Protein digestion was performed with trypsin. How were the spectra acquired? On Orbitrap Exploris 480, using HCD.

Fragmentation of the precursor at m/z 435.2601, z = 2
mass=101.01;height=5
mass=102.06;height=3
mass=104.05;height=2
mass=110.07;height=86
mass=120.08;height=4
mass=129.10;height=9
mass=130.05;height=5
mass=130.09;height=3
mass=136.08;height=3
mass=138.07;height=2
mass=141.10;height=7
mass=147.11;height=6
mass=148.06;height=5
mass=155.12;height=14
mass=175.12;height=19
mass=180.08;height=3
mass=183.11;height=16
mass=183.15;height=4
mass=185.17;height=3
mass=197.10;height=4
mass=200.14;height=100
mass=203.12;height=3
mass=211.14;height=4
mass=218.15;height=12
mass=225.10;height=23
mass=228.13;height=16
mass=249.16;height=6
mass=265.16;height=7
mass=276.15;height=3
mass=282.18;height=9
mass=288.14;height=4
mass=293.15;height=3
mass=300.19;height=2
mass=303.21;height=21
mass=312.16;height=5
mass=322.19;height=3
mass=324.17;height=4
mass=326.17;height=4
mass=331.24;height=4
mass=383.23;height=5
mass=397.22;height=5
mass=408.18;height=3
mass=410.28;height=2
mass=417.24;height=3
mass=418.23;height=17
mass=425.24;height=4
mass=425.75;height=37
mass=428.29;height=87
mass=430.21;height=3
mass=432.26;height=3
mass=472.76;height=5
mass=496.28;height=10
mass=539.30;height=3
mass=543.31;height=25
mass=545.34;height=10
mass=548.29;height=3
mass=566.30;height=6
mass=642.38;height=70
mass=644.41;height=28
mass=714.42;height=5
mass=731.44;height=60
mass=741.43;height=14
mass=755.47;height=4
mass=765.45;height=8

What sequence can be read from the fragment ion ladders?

A neutral mass of 868.506 Da follows from the precursor at m/z 435.2601 with charge 2+.

y-ion ladder, read starting at the C-terminus, from H2O plus a proton (19.018):
y1 147.11: +128.09 = K
y2 218.15: +71.04 = A
y3 331.24: +113.09 = L/I
y4 428.29: +97.05 = P
y5 543.31: +115.02 = D
y6 642.38: +99.07 = V
y7 755.47: +113.09 = L/I
The whole peptide (MH+) lies 114.04 above the last y ion, matching N

The matching sequence is NIVDPLAK, which has a calculated mass of 868.502 Da. The steps do not tell L from I, so the letters chosen there are not shown by the ladders.

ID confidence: confident, 99%
Assigned peaks: 147.11: y1; 218.15: y2; 331.24: y3; 428.29: y4; 543.31: y5; 642.38: y6; 755.47: y7; 228.13: b2; 129.10: y1-H2O; 130.09: y1-NH3; 410.28: y4-H2O; 200.14: a2; 282.18: int. PLA; 312.16: int. VDP; 326.17: int. DPL; 425.24: int. IVDP